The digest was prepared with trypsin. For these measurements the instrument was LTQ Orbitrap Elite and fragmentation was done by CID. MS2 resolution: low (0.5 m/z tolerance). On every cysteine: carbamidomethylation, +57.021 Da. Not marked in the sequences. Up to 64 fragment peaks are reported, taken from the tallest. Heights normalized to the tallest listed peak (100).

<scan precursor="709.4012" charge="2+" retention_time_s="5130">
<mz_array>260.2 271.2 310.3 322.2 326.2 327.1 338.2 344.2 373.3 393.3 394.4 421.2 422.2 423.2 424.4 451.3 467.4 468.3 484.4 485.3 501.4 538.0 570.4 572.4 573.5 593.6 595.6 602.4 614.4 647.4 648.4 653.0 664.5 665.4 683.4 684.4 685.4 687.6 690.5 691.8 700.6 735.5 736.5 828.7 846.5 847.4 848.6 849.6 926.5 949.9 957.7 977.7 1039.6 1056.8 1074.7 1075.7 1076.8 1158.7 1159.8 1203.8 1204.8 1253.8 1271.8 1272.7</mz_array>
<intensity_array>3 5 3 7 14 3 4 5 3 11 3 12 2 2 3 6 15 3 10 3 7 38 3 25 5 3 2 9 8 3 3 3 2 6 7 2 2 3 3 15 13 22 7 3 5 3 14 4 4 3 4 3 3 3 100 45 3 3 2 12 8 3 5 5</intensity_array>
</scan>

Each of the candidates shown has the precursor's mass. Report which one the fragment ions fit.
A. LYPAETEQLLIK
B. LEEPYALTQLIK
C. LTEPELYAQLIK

Option C, LTEPELYAQLIK.

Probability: 99%
Labelled peaks:
- y2, 260.2
- y3, 373.3
- y4, 501.4
- y5, 572.4
- y6, 735.5
- y7, 848.6
- y8, 977.7
- y9, 1074.7
- y9++, 538.0
- y10, 1203.8
- y10++, 602.4
- y11++, 653.0
- b3, 344.2
- b5, 570.4
- b6, 683.4
- b7, 846.5
- b10, 1158.7
- b11, 1271.8
- y4-NH3, 484.4
- b3-H2O, 326.2
- b6-H2O, 665.4
- b11-H2O, 1253.8
- parent-H2O++, 700.6
- y4-NH3 13C, 485.3
- y5 13C, 573.5
- b6 13C, 684.4
- y6 13C, 736.5
- b7 13C, 847.4
- y7 13C, 849.6
- y9 13C, 1075.7
- y10 13C, 1204.8